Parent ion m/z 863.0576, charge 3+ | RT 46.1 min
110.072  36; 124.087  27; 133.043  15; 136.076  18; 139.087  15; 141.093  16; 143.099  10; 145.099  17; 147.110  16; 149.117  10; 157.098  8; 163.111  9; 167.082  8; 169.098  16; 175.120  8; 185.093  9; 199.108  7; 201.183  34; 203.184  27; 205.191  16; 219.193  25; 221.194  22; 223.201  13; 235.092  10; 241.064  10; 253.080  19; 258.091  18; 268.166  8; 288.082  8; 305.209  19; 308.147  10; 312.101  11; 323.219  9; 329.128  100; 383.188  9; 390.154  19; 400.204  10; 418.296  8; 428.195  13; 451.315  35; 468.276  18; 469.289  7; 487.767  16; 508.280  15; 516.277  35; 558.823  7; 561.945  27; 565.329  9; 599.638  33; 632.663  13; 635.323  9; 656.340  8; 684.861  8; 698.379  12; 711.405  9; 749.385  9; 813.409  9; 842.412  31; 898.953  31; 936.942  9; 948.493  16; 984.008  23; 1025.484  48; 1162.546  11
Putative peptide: C[+57.0215]PAVDGDFPTFFAHPDDC[+57.0215]SK[+304.2054] 0.90
Calculated mass: 2586.1462 Da | Share of listed intensity explained: 31% | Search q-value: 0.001 | Measured neutral mass: 2586.151 Da | Order not shown by the fragments: C1-P2, D5-D7, F8-A13, P15-D16, C18-S19
Labelled peaks: 329.13 b3; 1025.48 y6; 110.07 imm H; 451.32 y1; 305.21 whole tag; 258.09 b2; 133.04 a1; 428.20 b4; 698.38 y3; 1162.55 y7; 936.94 y13++; 813.41 y4; 288.08 int DGD; 268.17 int PAV

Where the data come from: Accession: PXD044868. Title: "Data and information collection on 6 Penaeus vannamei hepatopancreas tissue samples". Sample: Penaeus vannamei. Experimental condition: material: hepatopancreas; treatment: white spot syndrome virus infection; time: 12 h post infection. Digested with trypsin. Which instrument? Q Exactive HF.